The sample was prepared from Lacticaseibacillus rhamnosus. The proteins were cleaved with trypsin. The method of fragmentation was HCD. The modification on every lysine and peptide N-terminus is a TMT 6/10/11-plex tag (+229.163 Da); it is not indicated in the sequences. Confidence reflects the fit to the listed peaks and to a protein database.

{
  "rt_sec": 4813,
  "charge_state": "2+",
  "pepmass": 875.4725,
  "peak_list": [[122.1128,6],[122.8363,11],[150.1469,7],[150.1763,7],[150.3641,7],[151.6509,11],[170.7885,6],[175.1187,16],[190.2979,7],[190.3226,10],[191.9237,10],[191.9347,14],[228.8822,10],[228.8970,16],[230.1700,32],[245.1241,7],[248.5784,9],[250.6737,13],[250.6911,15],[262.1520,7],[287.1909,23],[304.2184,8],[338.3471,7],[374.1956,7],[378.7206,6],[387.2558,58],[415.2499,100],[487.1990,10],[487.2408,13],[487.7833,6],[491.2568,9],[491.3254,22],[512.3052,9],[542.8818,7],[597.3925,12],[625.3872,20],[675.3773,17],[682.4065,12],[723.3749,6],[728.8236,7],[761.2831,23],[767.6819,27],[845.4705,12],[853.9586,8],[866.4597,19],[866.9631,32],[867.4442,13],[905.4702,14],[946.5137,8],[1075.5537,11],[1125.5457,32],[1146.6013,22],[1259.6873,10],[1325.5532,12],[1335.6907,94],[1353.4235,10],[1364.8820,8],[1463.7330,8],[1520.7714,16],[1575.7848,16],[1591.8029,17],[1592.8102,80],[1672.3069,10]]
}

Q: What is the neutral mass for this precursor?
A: Using (m/z − 1.00728) × 2, the mass is 1748.930 Da.

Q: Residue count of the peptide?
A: Its length is 14 residues.

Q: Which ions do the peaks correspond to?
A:
175.12: y1 +R
262.15: y2 +S
491.26: y4 +TQ
675.38: y6 +AI
905.47: y8 +TE
1125.55: y10 +GY
1335.69: y12 +PI
1463.73: y13 +Q
287.19: b1 +G
415.25: b2 +Q
512.31: b3 +P
625.39: b4 +I
682.41: b5 +G
845.47: b6 +Y
946.51: b7 +T
1075.55: b8 +E
1146.60: b9 +A
1259.69: b10 +I
245.12: y2-NH3
723.37: y13-H2O^2
387.26: a2
597.39: a4
866.46: precursor-H2O^2
866.96: precursor-NH3^2
230.17: cleaved tag

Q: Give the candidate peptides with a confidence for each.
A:
1. GQPIGYTEAITQSR (0.99)